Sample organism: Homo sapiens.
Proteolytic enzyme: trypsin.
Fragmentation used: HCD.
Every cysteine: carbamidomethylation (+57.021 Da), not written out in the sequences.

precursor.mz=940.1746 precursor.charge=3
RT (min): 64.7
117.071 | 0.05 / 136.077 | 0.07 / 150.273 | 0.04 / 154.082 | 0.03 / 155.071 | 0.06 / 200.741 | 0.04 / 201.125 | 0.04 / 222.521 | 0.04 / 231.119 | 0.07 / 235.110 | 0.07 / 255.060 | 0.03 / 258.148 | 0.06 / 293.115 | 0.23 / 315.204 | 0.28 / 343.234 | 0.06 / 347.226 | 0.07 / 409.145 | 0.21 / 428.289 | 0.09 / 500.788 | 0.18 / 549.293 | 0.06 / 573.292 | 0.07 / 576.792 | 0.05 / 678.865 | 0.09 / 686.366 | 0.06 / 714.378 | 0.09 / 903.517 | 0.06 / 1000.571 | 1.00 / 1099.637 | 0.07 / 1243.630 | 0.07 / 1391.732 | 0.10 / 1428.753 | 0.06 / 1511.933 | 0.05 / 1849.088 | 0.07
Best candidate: TVGILDMGGASLQIAYEVPTSTSVLPAK [high]
Formula: C125H208N30O41S; Monoisotopic mass: 2817.4834 Da; Error: +6.6 ppm; Intensity explained: 66%; Precursor neutral mass: 2817.502 Da; Residues the ladder does not order: T1-V2, I4-Q13, I14-A15, Y16-E17, T20-V24, P26-K28
Fragment assignments:
1000.571 → y10
315.204 → y3
293.115 → int(YE)
500.788 → y10^2
1391.732 → y13
428.289 → y4
573.292 → int(PTSTSV)
1243.630 → b13
1099.637 → y11
136.077 → Imm-Y
235.110 → int(AY)
903.517 → y9
258.148 → b3
201.125 → b2